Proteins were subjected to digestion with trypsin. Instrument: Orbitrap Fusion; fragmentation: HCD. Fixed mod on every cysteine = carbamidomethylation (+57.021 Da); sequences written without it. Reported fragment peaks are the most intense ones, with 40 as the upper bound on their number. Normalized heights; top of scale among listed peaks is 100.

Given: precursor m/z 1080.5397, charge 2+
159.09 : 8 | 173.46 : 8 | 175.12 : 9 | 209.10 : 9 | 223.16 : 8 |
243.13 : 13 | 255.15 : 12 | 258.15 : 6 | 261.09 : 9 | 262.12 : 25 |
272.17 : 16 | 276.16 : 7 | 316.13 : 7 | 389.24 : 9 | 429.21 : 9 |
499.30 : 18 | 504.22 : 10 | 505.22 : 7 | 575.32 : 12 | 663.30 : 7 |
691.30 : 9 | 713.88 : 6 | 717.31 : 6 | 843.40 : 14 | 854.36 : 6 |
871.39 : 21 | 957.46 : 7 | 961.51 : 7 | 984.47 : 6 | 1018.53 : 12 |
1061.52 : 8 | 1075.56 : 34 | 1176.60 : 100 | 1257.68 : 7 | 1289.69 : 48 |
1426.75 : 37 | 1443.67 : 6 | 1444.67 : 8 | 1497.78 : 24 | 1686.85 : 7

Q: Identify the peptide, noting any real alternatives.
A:
1) FNVNGMAHITGGGLYENLPR, 0.99

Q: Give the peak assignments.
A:
175.12 y1+
209.10 internal AH
255.15 y2-NH3+
262.12 b2+
272.17 y2+
499.30 y4+
713.88 y13++
717.31 b7-NH3+
843.40 a8+
854.36 b8-NH3+
871.39 b8+
961.51 y8+
984.47 b9+
1018.53 y9+
1075.56 y10+
1176.60 y11+
1289.69 y12+
1426.75 y13+
1497.78 y14+

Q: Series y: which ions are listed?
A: y1, y2, y4, y8, y9, y10, y11, y12, y13 and y14.

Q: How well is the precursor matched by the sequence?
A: The calculated m/z is 1080.5364, so the error is +3.1 ppm.

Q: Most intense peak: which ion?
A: Peak m/z 1176.60 -> y11+: the last 11 residues (TGGGLYENLPR), charge 1+.

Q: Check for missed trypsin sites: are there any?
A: None were missed.